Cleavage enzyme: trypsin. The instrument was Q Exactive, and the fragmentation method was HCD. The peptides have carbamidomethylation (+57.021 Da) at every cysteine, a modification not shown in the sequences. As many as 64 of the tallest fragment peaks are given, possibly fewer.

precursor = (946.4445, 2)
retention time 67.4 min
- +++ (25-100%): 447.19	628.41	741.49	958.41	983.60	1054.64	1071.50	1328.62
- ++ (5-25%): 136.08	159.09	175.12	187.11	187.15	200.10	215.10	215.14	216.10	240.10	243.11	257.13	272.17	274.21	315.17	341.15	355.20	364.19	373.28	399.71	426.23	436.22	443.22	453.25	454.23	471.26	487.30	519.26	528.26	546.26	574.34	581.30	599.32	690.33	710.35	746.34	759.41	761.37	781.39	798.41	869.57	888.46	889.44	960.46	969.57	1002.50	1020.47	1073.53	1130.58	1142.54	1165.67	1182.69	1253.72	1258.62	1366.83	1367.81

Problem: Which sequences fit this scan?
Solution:
- DVYSVWALPDEESEPR (0.90)

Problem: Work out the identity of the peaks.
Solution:
* 175.12 = y1
* 272.17 = y2
* 746.34 = y6
* 958.41 = y8
* 1071.50 = y9
* 1142.54 = y10
* 1328.62 = y11
* 215.10 = b2
* 447.19 = b4-H2O
* 546.26 = b5-H2O
* 187.11 = a2
* 136.08 = imm. Y
* 159.09 = imm. W